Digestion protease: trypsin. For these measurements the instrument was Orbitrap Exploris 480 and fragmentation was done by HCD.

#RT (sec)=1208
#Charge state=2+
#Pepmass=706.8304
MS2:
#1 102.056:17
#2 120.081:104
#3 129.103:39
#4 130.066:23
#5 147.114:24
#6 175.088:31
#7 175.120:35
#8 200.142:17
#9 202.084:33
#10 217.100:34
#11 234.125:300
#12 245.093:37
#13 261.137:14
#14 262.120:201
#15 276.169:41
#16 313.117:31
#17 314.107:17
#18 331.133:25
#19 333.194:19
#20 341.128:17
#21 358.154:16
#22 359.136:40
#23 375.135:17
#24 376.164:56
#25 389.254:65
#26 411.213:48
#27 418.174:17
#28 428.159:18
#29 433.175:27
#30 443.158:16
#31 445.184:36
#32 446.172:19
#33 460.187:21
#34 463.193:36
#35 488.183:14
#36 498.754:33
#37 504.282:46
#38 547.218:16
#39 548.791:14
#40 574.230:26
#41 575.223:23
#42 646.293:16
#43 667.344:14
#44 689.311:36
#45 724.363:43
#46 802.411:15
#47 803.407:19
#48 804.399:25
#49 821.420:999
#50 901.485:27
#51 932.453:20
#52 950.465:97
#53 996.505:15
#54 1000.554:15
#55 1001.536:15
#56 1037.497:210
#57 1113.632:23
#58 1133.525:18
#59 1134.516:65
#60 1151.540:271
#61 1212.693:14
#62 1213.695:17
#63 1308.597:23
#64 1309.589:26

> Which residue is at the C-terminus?
Arginine (R)

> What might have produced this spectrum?
- NFNSEPGYDLTR	confident

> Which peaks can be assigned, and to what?
immonium E: 102.056
immonium F: 120.081
y1: 175.120
internal NS: 202.084
a2: 234.125
b2-NH3: 245.093
b2: 262.120
y2: 276.169
b3-H2O: 358.154
b3-NH3: 359.136
b3: 376.164
y3: 389.254
y7²⁺: 411.213
internal PGYD: 433.175
b4-H2O: 445.184
b4-NH3: 446.172
b4: 463.193
y4: 504.282
b5-H2O: 574.230
y5: 667.344
y6: 724.363
y7-H2O: 803.407
y7-NH3: 804.399
y7: 821.420
y8-H2O: 932.453
y8: 950.465
y9: 1037.497
y10-H2O: 1133.525
y10-NH3: 1134.516
y10: 1151.540
Further peaks fit a co-eluting peptide: AKVLVVDDQLGVR (2+), giving b2 200.142, y7 802.411, y8 901.485, y9 1000.554, y10 1113.632